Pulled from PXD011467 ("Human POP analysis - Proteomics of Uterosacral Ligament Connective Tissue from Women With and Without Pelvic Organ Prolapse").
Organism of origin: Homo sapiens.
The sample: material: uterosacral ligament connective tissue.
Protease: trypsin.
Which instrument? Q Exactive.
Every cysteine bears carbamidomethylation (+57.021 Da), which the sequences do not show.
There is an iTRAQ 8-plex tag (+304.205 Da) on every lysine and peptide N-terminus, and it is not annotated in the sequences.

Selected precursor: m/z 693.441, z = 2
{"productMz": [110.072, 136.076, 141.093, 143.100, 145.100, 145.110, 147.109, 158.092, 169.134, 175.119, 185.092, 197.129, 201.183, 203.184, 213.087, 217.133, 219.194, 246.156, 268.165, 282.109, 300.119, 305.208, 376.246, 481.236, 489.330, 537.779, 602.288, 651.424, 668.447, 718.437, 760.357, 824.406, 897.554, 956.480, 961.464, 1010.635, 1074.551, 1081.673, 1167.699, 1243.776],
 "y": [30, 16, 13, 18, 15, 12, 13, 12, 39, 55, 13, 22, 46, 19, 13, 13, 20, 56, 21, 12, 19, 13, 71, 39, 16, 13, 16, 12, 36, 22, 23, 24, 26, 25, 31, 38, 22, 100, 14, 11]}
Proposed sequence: ALTQPLGLLR
Posterior probability: 90%
Other possibilities: none close
Modifications: only the fixed ones; Formula: C56[13C]7H112N17[15N]O16; Monoisotopic mass: 1384.8709 Da; Explained intensity: 40%; Bonds covered: 4 of 9; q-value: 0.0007; Source protein: Myeloid-associated differentiation marker (MYADM, Q96S97); Position in protein: 31-40; Organism: Homo sapiens; Measured neutral mass: 1384.867 Da; Residues the ladder does not order: T3-Q4, P5-L9
Ions assigned: 175.119 -> y1, 668.447 -> y6, 897.554 -> y8, 1010.635 -> y9, 376.246 -> b1, 489.330 -> b2, 718.437 -> b4, 158.092 -> y1-NH3, 651.424 -> y6-NH3, 1081.673 -> b8-NH3, 268.165 -> int PLG